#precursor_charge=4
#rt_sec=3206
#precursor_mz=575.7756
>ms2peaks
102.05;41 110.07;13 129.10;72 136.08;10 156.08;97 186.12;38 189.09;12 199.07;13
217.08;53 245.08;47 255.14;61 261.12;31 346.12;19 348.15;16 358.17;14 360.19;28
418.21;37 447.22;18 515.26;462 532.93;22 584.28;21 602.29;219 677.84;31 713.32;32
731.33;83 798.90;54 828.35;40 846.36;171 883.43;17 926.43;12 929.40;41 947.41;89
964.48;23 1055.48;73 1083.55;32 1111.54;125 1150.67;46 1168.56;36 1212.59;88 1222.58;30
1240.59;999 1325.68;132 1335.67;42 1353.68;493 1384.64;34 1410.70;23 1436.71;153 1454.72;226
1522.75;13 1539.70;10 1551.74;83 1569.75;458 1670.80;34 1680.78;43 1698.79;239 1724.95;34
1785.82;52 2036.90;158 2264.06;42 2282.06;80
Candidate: GKGDSSIRYFEITDESPYVH
Confidence: near certain, 98%
PTMs: none | Calculated mass: 2299.0757 Da | Matched intensity: 87% | Bond coverage: 13 of 19 | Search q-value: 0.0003 | Protein's organism: Bos taurus | Order not fixed by the main ion series: G1-K2, G3-D4, S5-Y9
Matched peaks: 156.08 -> y1+, 255.14 -> y2+, 418.21 -> y3+, 515.26 -> y4+, 602.29 -> y5+, 731.33 -> y6+, 846.36 -> y7+, 947.41 -> y8+, 186.12 -> b2+, 358.17 -> b4+, 964.48 -> b9+, 1111.54 -> b10+, 1240.59 -> b11+, 1353.68 -> b12+, 1454.72 -> b13+, 1569.75 -> b14+, 1698.79 -> b15+, 1785.82 -> b16+, 584.28 -> y5-H2O+, 713.32 -> y6-H2O+, 828.35 -> y7-H2O+, 929.40 -> y8-H2O+, 1222.58 -> b11-H2O+, 1335.67 -> b12-H2O+, 1436.71 -> b13-H2O+, 1551.74 -> b14-H2O+, 1680.78 -> b15-H2O+, 1083.55 -> a10+, 1212.59 -> a11+, 1325.68 -> a12+, 1670.80 -> a15+, 189.09 -> int. TD-CO, 199.07 -> int. TD-H2O, 217.08 -> int. TD, 245.08 -> int. DE, 261.12 -> int. PY, 346.12 -> int. TDE, 348.15 -> int. SPY, 360.19 -> int. PYV, 447.22 -> int. SPYV, 102.05 -> immonium E, 110.07 -> immonium H, 136.08 -> immonium Y

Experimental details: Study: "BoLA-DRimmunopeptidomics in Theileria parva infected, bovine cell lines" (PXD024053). Taxon: Bos taurus. Protease digestion: not performed.